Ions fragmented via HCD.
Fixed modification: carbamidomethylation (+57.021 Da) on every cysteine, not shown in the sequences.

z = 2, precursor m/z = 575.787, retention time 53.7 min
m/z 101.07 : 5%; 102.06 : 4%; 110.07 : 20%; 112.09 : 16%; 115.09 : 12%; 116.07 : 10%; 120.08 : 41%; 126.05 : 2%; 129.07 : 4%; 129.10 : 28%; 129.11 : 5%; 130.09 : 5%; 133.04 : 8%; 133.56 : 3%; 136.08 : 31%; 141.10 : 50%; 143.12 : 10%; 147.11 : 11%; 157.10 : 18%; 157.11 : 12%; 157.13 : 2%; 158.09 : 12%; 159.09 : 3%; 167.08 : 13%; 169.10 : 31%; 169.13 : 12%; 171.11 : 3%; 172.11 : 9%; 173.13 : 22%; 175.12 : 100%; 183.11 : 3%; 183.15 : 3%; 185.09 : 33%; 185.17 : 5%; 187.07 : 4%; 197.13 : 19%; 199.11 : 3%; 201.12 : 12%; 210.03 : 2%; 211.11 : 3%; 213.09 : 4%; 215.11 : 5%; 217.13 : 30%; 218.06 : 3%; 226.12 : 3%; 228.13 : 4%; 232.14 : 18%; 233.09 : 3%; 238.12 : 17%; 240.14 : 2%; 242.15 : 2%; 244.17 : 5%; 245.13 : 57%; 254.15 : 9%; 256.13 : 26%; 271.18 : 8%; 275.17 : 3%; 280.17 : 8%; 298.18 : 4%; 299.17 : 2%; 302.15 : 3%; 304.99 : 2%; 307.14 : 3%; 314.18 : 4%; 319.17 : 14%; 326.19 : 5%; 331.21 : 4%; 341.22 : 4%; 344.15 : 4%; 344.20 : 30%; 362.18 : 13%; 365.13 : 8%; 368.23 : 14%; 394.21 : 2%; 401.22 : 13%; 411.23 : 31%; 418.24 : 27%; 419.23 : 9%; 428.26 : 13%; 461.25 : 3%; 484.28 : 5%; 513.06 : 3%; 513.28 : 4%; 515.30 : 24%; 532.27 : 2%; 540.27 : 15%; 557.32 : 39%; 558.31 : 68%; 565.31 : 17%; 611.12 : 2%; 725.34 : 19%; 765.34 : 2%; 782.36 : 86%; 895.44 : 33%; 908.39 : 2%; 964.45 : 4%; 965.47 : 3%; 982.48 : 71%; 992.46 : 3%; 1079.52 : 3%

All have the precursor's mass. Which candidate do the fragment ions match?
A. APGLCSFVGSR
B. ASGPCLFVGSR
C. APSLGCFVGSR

C (APSLGCFVGSR). Matched b and y ions by option: 9 for A, 6 for B and 12 for C.

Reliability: 0.98
Explained peaks:
- 112.09: Imm-R-NH3
- 120.08: Imm-F
- 129.10: internal VG-CO
- 129.11: Imm-R
- 133.04: Imm-C(cam)
- 141.10: a2
- 143.12: internal LG-CO
- 157.10: internal VG
- 157.11: y1-H2O
- 158.09: y1-NH3
- 167.08: internal PS-H2O
- 169.10: b2
- 171.11: internal LG
- 173.13: internal SL-CO
- 175.12: y1
- 183.11: internal SL-H2O
- 185.09: internal PS
- 201.12: internal SL
- 218.06: internal GC
- 228.13: a3
- 238.12: b3-H2O
- 245.13: y2-NH3
- 256.13: b3
- 280.17: internal PSL-H2O
- 298.18: internal PSL
- 302.15: y3-NH3
- 319.17: y3
- 365.13: internal GCF
- 401.22: y4-NH3
- 418.24: y4
- 540.27: y10(2+)
- 565.31: y5
- 725.34: y6
- 765.34: y7-NH3
- 782.36: y7
- 895.44: y8
- 965.47: y9-NH3
- 982.48: y9
- 1079.52: y10